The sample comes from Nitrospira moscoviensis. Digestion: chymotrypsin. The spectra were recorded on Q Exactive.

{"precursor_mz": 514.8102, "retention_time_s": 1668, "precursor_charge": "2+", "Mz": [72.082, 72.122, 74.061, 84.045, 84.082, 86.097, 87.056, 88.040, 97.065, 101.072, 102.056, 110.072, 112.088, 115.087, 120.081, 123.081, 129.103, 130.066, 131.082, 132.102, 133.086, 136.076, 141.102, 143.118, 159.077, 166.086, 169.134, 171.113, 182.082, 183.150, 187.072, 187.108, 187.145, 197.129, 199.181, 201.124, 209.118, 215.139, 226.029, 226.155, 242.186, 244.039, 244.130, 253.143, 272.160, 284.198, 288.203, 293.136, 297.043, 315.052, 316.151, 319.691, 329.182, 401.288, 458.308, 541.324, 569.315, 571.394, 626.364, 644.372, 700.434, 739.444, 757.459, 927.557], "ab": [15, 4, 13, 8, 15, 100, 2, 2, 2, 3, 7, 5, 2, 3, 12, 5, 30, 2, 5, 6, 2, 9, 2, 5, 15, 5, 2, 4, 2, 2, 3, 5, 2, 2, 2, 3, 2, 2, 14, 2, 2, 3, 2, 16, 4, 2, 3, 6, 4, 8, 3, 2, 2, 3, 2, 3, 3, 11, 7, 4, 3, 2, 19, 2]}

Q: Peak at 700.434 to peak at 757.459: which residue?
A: Difference 57.025, in line with glycine (G) (residue mass 57.021).

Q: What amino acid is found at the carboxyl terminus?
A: L/I, leucine or isoleucine.

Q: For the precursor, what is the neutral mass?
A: The neutral mass is 1027.606 Da, from (m/z − 1.00728) × 2.

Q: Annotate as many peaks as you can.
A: a1 (74.06), imm. E-H2O (84.05), imm. L/I (86.10), imm. E (102.06), imm. R-NH3 (112.09), a2 (131.08), y1 (132.10), int. GL-CO (143.12), b2 (159.08), int. GL (171.11), int. GE (187.07), b3 (272.16), int. GII (284.20), y2 (288.20), b4 (329.18), y3 (401.29), y5 (571.39), y6 (700.43), y7-H2O (739.44), y7 (757.46), y9 (927.56)

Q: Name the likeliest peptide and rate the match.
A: TGLGEGIIRL - confident